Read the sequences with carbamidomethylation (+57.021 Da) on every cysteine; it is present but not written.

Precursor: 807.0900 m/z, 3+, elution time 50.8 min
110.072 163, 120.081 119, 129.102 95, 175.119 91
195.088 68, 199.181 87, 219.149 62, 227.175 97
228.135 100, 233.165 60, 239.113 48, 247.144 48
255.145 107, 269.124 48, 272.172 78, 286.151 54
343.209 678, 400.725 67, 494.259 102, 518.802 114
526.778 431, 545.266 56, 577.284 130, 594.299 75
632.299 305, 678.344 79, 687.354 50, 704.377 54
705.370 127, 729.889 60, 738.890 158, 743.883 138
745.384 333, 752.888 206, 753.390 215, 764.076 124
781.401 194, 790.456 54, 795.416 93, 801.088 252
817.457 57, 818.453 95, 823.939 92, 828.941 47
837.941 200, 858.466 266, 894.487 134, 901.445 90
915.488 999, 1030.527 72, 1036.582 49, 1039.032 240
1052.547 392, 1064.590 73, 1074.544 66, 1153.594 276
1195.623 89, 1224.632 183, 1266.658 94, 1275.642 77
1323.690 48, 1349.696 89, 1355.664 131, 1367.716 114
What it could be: {"ERGAYKIFVMATHGLLSSDAPR": 0.99}
Molecular formula: C107H171N31O31S | Mass error: +0.2 ppm | Bond coverage: 16 of 21 | Protein match: Phosphoribosyl pyrophosphate synthase-associated protein 2 (PRPSAP2, O60256) | Residues: 287-308 | Protein's organism: Homo sapiens | Observed mass: 2418.248 Da
Peak identities:
ion	m/z
y1	175.119
y2	272.172
y3	343.209
y5	545.266
y6	632.299
y7	745.384
y8	858.466
y9	915.488
y10	1052.547
y10^2+	526.778
y11	1153.594
y12	1224.632
y13	1355.664
y13^2+	678.344
y21^3+	764.076
b2	286.151
b6	705.370
b7	818.453
b9	1064.590
b10	1195.623
b11	1266.658
b12	1367.716
b13^2+	752.888
b14^2+	781.401
b15^2+	837.941
b16^2+	894.487
b19^2+	1039.032
b20^2+	1074.544
y2-17	255.145
b2-17	269.124
b6-18	687.354
b7-18^2+	400.725
b12-18	1349.696
b13-18^2+	743.883
b15-18^2+	828.941
b19-17^2+	1030.527
a7	790.456
parent-18^3+	801.088
internal-HG	195.088
internal-LL-28	199.181
internal-FV-28	219.149
internal-LL	227.175
internal-TH	239.113
internal-FV	247.144
H immonium	110.072
F immonium	120.081
b13^2+ isotope	753.390

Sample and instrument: Origin (species): Homo sapiens. Protease for the digest: trypsin. The peptide ions were fragmented by HCD.